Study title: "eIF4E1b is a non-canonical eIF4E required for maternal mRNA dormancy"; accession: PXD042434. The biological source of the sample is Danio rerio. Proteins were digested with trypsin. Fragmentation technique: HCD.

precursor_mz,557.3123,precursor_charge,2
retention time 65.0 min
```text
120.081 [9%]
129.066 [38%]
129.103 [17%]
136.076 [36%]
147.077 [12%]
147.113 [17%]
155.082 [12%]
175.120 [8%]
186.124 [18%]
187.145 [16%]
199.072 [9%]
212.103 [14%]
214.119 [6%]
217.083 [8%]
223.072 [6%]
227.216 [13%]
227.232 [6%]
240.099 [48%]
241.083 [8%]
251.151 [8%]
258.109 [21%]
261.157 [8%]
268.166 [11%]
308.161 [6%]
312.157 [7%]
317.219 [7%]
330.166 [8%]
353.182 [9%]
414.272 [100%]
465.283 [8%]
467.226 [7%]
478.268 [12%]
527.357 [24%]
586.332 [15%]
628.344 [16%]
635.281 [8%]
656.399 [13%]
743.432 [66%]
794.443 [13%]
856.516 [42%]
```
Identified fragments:
| m/z | ion |
|---|---|
| 147.113 | y1 |
| 317.219 | y3 |
| 414.272 | y4 |
| 527.357 | y5 |
| 656.399 | y6 |
| 743.432 | y7 |
| 856.516 | y8 |
| 258.109 | b2 |
| 129.103 | y1-H2O |
| 240.099 | b2-H2O |
| 241.083 | b2-NH3 |
| 353.182 | b3-H2O |
| 155.082 | int(PG) |
| 199.072 | int(SE-H2O) |
| 217.083 | int(SE) |
| 268.166 | int(LPG) |
| 312.157 | int(LSE-H2O) |
| 330.166 | int(LSE) |
ID: EQLSELPGLK (prob. 99%)
Modified residues: none; Calculated monoisotopic mass: 1112.6077 Da; Precursor error: +2.1 ppm; Bonds covered: 7 of 9; Taxon: Danio rerio; Precursor neutral mass: 1112.610 Da; Residues the ladder does not order: E1-Q2, G8-L9